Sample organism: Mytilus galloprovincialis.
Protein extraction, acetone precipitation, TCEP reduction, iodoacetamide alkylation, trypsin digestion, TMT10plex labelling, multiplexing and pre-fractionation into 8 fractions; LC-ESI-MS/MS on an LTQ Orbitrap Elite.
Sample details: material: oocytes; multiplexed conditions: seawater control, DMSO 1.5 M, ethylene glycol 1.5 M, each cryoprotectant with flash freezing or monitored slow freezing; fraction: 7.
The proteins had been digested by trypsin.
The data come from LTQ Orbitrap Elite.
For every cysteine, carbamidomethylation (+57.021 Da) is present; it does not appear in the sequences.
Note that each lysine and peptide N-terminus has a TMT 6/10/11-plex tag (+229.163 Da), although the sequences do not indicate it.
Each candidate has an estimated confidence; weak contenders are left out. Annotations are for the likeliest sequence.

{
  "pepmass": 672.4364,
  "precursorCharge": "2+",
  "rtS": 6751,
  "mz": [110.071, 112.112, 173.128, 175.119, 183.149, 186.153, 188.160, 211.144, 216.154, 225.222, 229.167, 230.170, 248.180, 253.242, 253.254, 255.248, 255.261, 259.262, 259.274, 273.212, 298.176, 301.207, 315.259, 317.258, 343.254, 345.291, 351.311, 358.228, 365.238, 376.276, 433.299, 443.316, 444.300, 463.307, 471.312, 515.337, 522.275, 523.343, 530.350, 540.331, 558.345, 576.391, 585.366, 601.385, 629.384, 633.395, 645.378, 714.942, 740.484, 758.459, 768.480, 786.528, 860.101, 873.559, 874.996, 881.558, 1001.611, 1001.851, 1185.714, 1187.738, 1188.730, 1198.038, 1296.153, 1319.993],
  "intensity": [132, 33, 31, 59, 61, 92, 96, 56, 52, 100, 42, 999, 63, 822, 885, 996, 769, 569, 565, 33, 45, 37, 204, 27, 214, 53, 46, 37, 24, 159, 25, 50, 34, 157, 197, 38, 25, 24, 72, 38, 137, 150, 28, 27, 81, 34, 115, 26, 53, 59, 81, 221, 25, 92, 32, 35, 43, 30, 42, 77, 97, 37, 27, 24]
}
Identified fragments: 376.276 [y1], 463.307 [y2], 576.391 [y3], 786.528 [y5], 873.559 [y6], 1001.611 [y7], 343.254 [b1], 471.312 [b2], 558.345 [b3], 768.480 [b5], 881.558 [b6], 540.331 [b3-H2O], 315.259 [a1], 443.316 [a2], 530.350 [a3], 740.484 [a5], 230.170 [whole tag]
Top hit: LQSPILSK (0.98)
Modified residues: only the fixed ones; Chemical formula: C56[13C]8H112N12[15N]2O16; Calculated monoisotopic mass: 1342.8590 Da; Precursor mass error: -0.5 ppm; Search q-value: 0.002; Species: Mytilus galloprovincialis